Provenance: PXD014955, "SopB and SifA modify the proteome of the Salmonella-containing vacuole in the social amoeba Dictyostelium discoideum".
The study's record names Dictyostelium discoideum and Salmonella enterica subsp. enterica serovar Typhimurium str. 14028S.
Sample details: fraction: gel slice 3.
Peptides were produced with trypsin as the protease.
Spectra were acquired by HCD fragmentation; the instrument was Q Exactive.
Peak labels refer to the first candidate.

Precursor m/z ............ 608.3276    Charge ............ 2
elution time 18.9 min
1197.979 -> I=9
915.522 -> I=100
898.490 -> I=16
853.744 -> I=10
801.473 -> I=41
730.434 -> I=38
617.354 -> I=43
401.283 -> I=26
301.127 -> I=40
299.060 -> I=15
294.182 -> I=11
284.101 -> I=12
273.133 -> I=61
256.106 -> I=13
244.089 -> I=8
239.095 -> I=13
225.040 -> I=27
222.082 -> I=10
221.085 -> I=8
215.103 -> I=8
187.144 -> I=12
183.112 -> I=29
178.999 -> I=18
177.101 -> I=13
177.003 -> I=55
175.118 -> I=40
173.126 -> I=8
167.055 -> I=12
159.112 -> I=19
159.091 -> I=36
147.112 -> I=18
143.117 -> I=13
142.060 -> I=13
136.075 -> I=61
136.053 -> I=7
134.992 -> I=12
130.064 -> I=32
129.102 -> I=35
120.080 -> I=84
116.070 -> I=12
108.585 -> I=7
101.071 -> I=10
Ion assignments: 175.12 -> y1, 401.28 -> y3, 617.35 -> y5, 730.43 -> y6, 801.47 -> y7, 915.52 -> y8, 301.13 -> b2, 898.49 -> y8-NH3, 284.10 -> b2-NH3, 273.13 -> a2, 159.09 -> immonium W
Leading candidate: NWNALTDLIR [99%]
Modified residues: none | Molecular formula: C54H86N16O16 | Matched intensity: 43% | Bond coverage: 6 of 9 | From protein: TPR-like protein (DDB_G0282823, Q54RZ3) | Protein positions: 24-33 | Protein's organism: Dictyostelium discoideum | Precursor neutral mass: 1214.641 Da | Order not shown by the fragments: N1-W2, T6-D7